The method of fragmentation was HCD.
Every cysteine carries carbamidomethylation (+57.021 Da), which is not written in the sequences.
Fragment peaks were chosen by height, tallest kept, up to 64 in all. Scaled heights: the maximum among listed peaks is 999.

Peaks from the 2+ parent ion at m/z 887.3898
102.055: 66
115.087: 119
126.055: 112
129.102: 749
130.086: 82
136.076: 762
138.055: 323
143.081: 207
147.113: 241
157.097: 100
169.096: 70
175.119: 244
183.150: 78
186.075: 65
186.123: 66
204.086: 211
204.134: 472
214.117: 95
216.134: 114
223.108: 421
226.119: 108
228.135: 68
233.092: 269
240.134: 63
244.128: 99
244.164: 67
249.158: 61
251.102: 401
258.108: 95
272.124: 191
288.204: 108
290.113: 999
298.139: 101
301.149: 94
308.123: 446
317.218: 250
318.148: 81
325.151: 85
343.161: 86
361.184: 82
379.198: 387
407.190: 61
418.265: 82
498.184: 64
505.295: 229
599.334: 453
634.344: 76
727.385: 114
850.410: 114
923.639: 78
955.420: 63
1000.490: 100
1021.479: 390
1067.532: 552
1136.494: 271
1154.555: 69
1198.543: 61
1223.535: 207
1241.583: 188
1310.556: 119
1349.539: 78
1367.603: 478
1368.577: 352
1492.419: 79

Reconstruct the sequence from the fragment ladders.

The precursor sits at m/z 887.3898 with charge 2+, so the neutral mass is 1772.765 Da.

The y ladder begins at 19.018 (water plus a proton) and is read from the C-terminus:
y1 147.113: +128.095 = K
y2 204.134: +57.021 = G
y3 317.218: +113.084 = L/I
y4 418.265: +101.047 = T
y5 505.295: +87.030 = S
y6 634.344: +129.049 = E
y8 850.410: +216.066 = a gap (could be D + T, or E + S, in either order)
y10 1021.479: +171.069 = a gap (could be G + N, in either order)
y11 1136.494: +115.015 = D
y12 1223.535: +87.041 = S
y13 1310.556: +87.021 = S
Subtracting the last y ion from MH+: 463.22 = an unresolved gap

b series (read from the N-terminus; start 1.007, a proton):
b2 251.102: +250.095 = a gap (could be S + Y, in either order)
b3 308.123: +57.021 = G
b4 407.190: +99.067 = V

From b 407.190, y 1310.556 and the neutral mass: 57.03 = G

Sequence with mass gaps: [gap 250.095]GVGSSD[gap 171.069][gap 216.066]ESTLGK. Read L as L or I.

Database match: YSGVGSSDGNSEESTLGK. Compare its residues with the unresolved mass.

- YS: calculated 250.095, observed 250.095
- GN: calculated 171.064, observed 171.069
- SE: calculated 216.075, observed 216.066
The whole peptide comes to 1772.770 Da, against 1772.765 measured.

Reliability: confident
Assignments: 102.055 imm E | 129.102 y1-H2O | 130.086 y1-NH3 | 136.076 imm Y | 147.113 y1 | 157.097 GV internal | 186.123 y2-H2O | 204.134 y2 | 214.117 GVG internal | 223.108 a2 | 226.119 SGV-H2O internal | 233.092 b2-H2O | 244.128 SGV internal | 251.102 b2 | 290.113 b3-H2O | 301.149 SGVG internal | 308.123 b3 | 317.218 y3 | 379.198 a4 | 407.190 b4 | 418.265 y4 | 505.295 y5 | 634.344 y6 | 850.410 y8 | 1021.479 y10 | 1136.494 y11 | 1223.535 y12 | 1310.556 y13 | 1367.603 y14